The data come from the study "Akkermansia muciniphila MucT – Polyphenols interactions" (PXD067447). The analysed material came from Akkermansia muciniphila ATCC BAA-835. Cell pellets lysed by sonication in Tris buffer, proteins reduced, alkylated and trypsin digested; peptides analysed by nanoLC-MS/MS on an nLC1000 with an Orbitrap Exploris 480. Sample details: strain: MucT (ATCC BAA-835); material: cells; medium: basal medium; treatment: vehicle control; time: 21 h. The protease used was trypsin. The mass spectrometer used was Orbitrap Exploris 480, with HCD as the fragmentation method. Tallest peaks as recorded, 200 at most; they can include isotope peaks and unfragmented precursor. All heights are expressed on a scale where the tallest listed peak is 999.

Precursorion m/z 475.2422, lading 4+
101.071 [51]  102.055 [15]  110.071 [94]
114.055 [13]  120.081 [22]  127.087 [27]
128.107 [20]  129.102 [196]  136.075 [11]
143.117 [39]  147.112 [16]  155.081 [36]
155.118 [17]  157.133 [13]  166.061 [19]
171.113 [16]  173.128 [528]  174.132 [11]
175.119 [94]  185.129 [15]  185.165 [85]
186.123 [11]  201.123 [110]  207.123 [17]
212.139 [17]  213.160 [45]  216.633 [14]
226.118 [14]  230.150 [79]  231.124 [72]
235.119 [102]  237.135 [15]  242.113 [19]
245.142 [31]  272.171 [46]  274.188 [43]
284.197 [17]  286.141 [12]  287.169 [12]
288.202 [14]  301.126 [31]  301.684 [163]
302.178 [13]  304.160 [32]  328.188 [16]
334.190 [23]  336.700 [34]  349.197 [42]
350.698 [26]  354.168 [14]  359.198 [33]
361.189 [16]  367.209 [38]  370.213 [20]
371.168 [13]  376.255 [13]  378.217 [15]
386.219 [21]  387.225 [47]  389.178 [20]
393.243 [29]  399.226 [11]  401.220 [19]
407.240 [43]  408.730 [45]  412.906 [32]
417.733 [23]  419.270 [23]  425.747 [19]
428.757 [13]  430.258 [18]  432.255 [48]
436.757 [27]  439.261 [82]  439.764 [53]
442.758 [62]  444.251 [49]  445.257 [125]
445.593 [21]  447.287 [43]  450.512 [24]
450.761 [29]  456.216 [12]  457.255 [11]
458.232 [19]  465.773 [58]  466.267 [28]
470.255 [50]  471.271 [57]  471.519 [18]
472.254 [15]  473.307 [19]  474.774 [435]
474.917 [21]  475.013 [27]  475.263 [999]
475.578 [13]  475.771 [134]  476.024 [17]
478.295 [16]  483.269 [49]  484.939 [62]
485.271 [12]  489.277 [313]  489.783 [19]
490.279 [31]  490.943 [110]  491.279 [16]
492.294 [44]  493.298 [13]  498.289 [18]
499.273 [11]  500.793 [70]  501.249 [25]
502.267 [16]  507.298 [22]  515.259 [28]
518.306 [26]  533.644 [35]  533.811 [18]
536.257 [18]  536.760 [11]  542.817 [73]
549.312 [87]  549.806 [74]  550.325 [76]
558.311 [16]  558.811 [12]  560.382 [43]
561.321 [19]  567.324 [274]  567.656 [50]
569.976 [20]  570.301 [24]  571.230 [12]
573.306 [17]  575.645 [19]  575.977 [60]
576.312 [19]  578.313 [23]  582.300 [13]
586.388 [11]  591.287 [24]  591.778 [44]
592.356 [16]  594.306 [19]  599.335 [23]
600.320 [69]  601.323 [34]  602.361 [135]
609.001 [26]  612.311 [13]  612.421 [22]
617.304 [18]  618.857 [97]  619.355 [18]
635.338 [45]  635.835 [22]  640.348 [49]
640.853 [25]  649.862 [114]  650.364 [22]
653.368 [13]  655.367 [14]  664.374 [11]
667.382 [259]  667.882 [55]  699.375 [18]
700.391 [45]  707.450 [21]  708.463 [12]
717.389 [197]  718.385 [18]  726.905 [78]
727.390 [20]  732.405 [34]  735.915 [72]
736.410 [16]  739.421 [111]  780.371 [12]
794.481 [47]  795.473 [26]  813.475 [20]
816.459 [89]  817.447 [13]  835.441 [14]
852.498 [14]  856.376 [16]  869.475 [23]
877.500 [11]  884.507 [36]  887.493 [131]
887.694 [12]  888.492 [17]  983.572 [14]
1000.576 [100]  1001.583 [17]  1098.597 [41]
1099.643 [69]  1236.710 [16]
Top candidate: YHSLVVQSKEDEPNPR (confidence 90%)
Modifications: none
Chemical formula: C82H128N24O28
Mass error: +3.5 ppm
Cleavages seen: 11 of 15
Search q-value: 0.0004
Species: Akkermansia muciniphila
Order not shown by the fragments: Y1-H2, S3-L4, S8-K9, E10-D11
Marked peaks:
y1: 175.119
y2: 272.171
y3: 386.219
y4: 483.269
y5: 612.311
y7: 856.376
y9^2: 536.257
b2: 301.126
b4: 501.249
b5: 600.320
b6: 699.375
y5-18: 594.306
y10-18^2: 591.287
y10-17^2: 591.778
b5-18: 582.300
immonium Q: 101.071
immonium E: 102.055
immonium H: 110.071
immonium Y: 136.075
y9^2+i: 536.760
b5+i: 601.323